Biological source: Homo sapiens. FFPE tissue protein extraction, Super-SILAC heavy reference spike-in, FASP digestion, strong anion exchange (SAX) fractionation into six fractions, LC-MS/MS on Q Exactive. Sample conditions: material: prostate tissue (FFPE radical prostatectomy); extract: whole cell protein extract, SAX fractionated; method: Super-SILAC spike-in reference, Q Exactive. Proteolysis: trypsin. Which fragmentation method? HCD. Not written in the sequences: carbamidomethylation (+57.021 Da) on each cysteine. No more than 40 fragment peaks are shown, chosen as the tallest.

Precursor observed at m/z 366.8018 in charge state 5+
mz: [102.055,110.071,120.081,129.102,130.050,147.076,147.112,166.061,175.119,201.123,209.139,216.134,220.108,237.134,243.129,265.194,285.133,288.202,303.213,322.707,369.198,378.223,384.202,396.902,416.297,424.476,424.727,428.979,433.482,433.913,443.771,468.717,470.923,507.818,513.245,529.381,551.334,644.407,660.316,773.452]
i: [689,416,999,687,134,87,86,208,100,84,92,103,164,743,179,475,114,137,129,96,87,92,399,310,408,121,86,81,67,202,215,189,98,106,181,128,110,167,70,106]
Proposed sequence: VHFEESSKLEDLLRK (confidence 99%)
Modified residues: none
Formula: C81H132N22O26
Calculated mass: 1828.9683 Da
Error: +2.3 ppm
Matched intensity: 77%
Bond coverage: 13 of 14
Protein match: X-ray repair cross-complementing protein 6 (XRCC6, P12956)
Precursor neutral mass: 1828.973 Da
Stretches of unproven order: V1-H2
Interpreted peaks:
ion	m/z
imm(E)	102.055
imm(H)	110.071
imm(F)	120.081
y1-H2O+	129.102
y1+	147.112
a2+	209.139
internal-SK	216.134
b2+	237.134
y4++	265.194
internal-HF	285.133
y2+	303.213
y5++	322.707
y6-H2O++	378.223
b3+	384.202
y10+++	396.902
y3+	416.297
y7++	443.771
y8++	507.818
b4+	513.245
y4+	529.381
y9++	551.334
y5+	644.407
y6+	773.452